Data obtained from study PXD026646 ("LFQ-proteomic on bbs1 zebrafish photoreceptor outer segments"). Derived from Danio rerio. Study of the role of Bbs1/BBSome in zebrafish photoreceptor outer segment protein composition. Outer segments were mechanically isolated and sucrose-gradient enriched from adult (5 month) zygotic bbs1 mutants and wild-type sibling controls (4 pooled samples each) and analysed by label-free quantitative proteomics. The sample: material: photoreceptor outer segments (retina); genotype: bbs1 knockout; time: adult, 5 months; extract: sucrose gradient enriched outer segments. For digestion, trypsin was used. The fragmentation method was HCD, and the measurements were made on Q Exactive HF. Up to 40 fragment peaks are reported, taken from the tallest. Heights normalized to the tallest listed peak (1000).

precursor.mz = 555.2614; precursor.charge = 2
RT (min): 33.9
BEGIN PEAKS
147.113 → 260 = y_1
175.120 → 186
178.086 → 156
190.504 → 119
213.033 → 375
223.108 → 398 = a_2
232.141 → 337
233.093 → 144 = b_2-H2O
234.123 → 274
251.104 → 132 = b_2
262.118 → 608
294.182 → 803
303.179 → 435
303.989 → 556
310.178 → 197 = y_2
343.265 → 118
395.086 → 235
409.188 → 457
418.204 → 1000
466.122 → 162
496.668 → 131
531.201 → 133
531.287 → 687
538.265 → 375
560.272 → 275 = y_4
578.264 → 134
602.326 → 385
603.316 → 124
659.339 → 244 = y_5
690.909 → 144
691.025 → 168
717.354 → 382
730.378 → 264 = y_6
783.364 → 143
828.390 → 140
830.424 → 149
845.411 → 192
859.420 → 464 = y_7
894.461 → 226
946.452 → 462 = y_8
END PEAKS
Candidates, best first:
* YSEAVSYYK - high
PTMs: none | Calculated mass: 1108.5077 Da | Error: +0.5 ppm | Residues whose order the peaks leave open: S6-Y7